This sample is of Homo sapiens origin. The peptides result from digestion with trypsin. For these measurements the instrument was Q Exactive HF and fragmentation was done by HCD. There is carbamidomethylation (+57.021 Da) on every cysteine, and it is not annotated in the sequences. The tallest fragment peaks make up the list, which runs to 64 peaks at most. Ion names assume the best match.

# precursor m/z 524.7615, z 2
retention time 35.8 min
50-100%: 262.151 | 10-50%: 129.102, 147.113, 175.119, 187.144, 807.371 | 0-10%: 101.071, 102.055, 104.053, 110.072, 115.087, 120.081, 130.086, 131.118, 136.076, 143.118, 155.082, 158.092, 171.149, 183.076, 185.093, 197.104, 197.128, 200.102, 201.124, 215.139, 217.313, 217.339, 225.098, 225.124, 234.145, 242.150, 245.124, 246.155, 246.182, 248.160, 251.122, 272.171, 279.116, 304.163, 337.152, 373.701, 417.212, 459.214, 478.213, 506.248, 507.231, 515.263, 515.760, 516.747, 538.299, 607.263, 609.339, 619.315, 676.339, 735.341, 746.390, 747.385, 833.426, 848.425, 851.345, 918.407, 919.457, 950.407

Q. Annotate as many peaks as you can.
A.
y1	147.113
y2	234.145
y4	478.213
y5	607.263
y7	807.371
b2	242.150
y1-H2O	129.102
y1-NH3	130.086
y8-NH3	918.407
y8-H2O++	459.214
b2-NH3	225.124
p-H2O++	515.760
imm Q	101.071
imm E	102.055

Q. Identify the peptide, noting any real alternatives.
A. IQSLEDESK (confident)